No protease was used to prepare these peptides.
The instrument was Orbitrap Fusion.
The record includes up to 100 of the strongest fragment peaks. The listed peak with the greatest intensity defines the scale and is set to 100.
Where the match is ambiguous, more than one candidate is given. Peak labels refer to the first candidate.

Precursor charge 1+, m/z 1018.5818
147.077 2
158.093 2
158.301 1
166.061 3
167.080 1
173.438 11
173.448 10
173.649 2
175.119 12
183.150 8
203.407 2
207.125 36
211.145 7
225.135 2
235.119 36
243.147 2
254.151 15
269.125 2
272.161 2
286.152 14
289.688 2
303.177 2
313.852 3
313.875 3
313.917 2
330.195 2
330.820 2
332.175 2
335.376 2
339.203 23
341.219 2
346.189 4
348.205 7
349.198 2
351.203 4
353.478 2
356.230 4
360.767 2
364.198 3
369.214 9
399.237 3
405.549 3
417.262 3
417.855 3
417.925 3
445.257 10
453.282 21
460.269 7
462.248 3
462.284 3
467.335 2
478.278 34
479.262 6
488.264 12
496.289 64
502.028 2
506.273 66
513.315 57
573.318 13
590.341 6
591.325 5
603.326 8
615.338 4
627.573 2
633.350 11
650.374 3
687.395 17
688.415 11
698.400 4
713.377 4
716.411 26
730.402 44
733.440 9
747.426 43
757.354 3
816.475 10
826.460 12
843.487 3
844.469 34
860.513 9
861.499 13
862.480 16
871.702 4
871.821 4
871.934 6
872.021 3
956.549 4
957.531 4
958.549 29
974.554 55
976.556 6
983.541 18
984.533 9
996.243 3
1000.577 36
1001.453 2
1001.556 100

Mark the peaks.
175.12	y1 +R
303.18	y2 +Q
513.32	y4 +PL
650.37	y5 +H
747.43	y6 +P
860.51	y7 +L
272.16	b3 +GTL
369.21	b4 +P
506.27	b5 +H
603.33	b6 +P
716.41	b7 +L
844.47	b8 +Q
496.29	y4-NH3
633.35	y5-NH3
730.40	y6-NH3
843.49	y7-NH3
351.20	b4-H2O
488.26	b5-H2O
698.40	b7-H2O
826.46	b8-H2O
341.22	a4
478.28	a5
688.42	a7
816.48	a8
1000.58	precursor-H2O
1001.56	precursor-NH3
183.15	internal LP-CO
207.13	internal PH-CO
211.15	internal LP
235.12	internal PH
332.18	internal PHP
339.20	internal PLQ
348.21	internal LPH
445.26	internal LPHP
573.32	internal PHPLQ

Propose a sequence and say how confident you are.
GTLPHPLQR [99%]

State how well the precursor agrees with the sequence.
Referenced to the computed m/z of 1018.5792, the error is +2.5 ppm.

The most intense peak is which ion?
The peak at m/z 1001.556 belongs to precursor-NH3, i.e. the whole peptide after loss of ammonia.

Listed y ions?
y1, y2, y4, y5, y6 and y7.